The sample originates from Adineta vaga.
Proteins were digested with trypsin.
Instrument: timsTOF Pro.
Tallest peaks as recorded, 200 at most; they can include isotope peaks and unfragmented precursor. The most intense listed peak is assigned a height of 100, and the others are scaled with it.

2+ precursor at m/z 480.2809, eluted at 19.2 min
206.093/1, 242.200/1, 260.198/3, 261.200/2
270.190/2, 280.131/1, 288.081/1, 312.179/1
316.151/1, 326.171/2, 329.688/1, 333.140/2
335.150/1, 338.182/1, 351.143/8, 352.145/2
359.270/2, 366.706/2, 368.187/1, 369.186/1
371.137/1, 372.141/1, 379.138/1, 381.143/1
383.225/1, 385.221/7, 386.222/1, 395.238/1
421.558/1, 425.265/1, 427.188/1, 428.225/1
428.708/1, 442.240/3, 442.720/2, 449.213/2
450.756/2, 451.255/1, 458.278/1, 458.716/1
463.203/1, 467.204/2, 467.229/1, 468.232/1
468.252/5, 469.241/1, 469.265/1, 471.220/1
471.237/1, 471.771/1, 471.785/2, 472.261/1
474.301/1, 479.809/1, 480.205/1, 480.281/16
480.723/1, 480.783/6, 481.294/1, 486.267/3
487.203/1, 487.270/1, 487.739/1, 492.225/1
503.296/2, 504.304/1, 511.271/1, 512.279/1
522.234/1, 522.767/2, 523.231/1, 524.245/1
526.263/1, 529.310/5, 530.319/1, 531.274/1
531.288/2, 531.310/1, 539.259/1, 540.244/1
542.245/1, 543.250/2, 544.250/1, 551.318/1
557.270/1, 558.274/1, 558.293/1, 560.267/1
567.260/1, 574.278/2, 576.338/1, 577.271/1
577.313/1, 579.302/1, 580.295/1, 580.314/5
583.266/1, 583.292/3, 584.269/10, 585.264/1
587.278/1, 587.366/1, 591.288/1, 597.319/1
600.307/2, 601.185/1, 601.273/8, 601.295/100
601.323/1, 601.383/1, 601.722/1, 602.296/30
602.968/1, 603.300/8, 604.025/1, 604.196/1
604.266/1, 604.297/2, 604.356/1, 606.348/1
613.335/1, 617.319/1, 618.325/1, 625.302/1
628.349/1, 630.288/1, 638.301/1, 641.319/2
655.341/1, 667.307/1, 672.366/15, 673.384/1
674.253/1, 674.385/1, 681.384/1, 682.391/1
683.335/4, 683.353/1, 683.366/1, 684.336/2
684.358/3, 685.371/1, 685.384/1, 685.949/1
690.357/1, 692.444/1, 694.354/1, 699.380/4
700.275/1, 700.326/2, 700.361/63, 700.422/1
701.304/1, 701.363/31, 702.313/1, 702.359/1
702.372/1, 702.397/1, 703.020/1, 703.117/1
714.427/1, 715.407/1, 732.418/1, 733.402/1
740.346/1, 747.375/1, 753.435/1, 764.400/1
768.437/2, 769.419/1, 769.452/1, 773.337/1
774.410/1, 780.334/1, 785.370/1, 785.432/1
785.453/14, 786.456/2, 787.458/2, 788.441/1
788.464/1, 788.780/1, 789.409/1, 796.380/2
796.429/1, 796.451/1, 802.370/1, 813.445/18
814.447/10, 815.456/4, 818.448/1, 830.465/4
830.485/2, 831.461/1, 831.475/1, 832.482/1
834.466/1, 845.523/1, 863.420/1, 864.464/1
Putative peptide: RIDTDVIK
P(correct): 0.99
Monoisotopic mass: 958.5447 Da | Intensity explained: 58% | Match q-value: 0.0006 | Stretches of unproven order: R1-I2
What each peak is:
a2	242.200
y2	260.198
b2	270.190
internal-TDV	316.151
y3	359.270
b3-NH3	368.187
b3	385.221
b3 iso1	386.222
b4-H2O	468.252
precursor-NH3^2+	471.771
y4	474.301
precursor^2+	480.281
precursor^2+ iso1	480.783
b4	486.267
b4 iso1	487.270
b5-H2O	583.292
b5-NH3	584.269
b5	601.295
y6-H2O	672.366
b6-NH3	683.335
b6-NH3 iso1	684.336
y6	690.357
b6	700.361
b6 iso1	701.363
b6 iso2	702.372
y7-H2O	785.432
a7	785.453
a7 iso1	786.456
a7 iso2	787.458
a7 iso3	788.464
b7-NH3	796.429
b7	813.445
b7 iso1	814.447
b7 iso2	815.456